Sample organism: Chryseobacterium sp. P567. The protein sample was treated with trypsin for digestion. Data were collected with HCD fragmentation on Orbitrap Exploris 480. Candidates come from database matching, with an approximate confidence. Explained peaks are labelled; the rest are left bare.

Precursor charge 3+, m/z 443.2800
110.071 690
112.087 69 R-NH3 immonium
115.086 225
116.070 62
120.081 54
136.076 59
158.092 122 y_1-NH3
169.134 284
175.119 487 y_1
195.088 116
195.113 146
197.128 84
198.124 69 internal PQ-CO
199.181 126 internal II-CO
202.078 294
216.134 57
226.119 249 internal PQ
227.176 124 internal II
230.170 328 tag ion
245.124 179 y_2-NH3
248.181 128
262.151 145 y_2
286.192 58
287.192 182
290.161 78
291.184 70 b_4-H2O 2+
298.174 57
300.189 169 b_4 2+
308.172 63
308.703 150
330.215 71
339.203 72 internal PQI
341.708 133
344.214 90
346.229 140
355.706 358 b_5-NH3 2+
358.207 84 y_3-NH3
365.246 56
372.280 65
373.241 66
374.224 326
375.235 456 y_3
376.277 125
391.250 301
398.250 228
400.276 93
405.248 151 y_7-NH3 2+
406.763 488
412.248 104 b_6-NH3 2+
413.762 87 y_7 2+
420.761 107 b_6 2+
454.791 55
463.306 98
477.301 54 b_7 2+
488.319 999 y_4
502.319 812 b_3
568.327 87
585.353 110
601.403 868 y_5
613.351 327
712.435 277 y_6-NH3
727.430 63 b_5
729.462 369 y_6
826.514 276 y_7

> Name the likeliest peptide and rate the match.
GSK(+229.16)PQIIISR
Confidence in the match: 0.99

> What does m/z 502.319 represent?
The signal at m/z 502.319 is annotated b_3: the first 3 residues (GSK), charge 1+.